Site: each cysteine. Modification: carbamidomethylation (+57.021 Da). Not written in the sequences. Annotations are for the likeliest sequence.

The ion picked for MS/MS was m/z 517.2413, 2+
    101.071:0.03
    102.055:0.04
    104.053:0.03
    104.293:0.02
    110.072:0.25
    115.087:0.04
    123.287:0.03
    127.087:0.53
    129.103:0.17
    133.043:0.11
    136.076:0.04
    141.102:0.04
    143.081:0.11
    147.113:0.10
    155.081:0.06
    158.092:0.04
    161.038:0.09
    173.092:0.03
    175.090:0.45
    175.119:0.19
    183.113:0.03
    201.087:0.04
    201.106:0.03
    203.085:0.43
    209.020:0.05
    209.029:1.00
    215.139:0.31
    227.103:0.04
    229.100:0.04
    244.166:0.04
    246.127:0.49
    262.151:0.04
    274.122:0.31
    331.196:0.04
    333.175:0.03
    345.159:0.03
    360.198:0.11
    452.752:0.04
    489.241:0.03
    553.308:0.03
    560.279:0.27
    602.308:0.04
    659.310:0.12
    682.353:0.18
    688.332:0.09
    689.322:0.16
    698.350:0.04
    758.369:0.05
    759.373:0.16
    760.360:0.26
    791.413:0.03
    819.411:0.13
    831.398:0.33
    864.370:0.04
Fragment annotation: 175.12: y1 +R | 360.20: y3 +AN | 489.24: y4 +E | 560.28: y5 +A | 689.32: y6 +E | 760.36: y7 +A | 831.40: y8 +A | 203.09: b2 +AM | 274.12: b3 +A | 345.16: b4 +A | 158.09: y1-17 | 175.09: a2 | 246.13: a3 | 115.09: internal-AA-28 | 143.08: internal-AA | 173.09: internal-AE-28 | 201.09: internal-AE | 102.06: imm. E | 104.05: imm. M
Putative peptide: AMAAEAEANR
Certainty: 99%
Other contenders: none close
Error: +2.1 ppm
Matched intensity: 46%
Measured neutral mass: 1032.468 Da

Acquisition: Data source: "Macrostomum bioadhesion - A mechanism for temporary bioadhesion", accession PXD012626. Sample organism: Macrostomum lignano. Sample details: strain: DV1; material: tail tissue; extract: deglycosylated. The sample was digested using trypsin. The mass spectrometer used was Q Exactive, with HCD as the fragmentation method.